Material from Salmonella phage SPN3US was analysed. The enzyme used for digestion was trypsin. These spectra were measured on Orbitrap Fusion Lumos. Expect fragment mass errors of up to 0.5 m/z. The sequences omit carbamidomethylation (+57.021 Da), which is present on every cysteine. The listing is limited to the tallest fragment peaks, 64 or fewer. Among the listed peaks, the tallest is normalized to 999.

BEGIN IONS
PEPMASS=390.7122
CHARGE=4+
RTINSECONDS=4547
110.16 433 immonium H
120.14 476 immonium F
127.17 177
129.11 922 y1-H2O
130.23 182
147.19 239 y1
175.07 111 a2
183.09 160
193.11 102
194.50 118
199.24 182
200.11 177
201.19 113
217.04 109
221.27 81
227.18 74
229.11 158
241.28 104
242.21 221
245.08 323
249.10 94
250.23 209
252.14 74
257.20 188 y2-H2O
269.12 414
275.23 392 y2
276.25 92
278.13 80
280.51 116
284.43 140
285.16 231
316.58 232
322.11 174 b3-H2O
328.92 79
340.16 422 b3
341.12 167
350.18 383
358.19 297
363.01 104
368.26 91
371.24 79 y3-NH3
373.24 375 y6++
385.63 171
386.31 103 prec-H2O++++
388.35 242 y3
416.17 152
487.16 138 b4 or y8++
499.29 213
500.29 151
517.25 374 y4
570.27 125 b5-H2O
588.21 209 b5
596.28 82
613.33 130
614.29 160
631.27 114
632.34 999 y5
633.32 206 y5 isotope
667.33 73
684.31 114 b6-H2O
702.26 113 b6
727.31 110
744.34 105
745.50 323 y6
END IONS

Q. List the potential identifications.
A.
  AMHFTNLLDELKK (99%)

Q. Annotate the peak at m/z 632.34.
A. The ion y5 gives the peak at m/z 632.34; it corresponds to the last 5 residues (DELKK), charge 1+.

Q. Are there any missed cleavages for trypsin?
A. After K12; 1 in total.

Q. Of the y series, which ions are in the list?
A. y1, y2, y3, y4, y5 and y6.

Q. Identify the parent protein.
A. Uncharacterized protein (SPN3US_0022, G5DEB5), residues 60 to 72.